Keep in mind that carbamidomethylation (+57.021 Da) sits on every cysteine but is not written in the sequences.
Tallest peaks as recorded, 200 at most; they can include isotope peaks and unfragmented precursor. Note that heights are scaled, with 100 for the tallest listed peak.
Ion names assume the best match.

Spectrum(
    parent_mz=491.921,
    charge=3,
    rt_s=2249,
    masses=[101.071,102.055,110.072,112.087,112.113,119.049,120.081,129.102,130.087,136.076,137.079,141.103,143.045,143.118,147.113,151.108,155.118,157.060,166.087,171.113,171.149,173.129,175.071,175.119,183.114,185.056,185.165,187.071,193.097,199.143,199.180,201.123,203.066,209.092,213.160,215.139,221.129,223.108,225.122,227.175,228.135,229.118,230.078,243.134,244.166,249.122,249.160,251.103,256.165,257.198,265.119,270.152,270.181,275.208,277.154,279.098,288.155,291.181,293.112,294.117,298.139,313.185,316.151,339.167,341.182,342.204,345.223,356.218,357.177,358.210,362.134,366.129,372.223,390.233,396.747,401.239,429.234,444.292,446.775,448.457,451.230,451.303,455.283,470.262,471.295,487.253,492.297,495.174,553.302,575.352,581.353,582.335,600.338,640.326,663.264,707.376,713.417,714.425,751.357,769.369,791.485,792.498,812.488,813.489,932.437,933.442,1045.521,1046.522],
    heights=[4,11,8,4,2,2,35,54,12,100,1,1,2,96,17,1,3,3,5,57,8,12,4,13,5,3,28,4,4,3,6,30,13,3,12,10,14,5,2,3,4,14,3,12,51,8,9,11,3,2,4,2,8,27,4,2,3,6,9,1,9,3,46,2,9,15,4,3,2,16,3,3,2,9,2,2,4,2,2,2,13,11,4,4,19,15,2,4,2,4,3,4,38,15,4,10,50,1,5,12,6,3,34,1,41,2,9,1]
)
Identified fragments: 147.113 -> y1 +K | 275.208 -> y2 +K | 390.233 -> y3 +D | 553.302 -> y4 +Y | 277.154 -> y4^2 | 640.326 -> y5 +S | 769.369 -> y6 +E | 932.437 -> y7 +Y | 1045.521 -> y8 +L | 201.123 -> b2 +LS | 316.151 -> b3 +D | 429.234 -> b4 +L | 129.102 -> y1-H2O | 130.087 -> y1-NH3 | 257.198 -> y2-H2O | 372.223 -> y3-H2O | 751.357 -> y6-H2O | 183.114 -> b2-H2O | 298.139 -> b3-H2O | 173.129 -> a2 | 288.155 -> a3 | 401.239 -> a4 | 342.204 -> DLL internal | 366.129 -> SYD internal | 495.174 -> ESYD internal | 102.055 -> imm E | 136.076 -> imm Y | 137.079 -> imm Y iso1 | 933.442 -> y7 iso1 | 1046.522 -> y8 iso1
Best match: LSDLLYESYDKK
Probability: 99%
Mods: none
Calculated mass: 1472.7399 Da
Explained intensity: 37%
Cleavages seen: 10 of 11
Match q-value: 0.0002
Likely interfering peptide: AVVIELNPK, 2+, precursor 491.80. Ions: 171.113 -> b2 | 244.166 -> y2 | 270.181 -> b3 | 358.210 -> y3 | 471.295 -> y4 | 600.338 -> y5 | 713.417 -> y6 | 812.488 -> y7

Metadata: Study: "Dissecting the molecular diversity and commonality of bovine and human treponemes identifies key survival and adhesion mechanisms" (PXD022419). Sample conditions: organism: Treponema pedis; material: cell pellet. Enzymatic digestion was performed using trypsin. Instrument for these spectra: Q Exactive.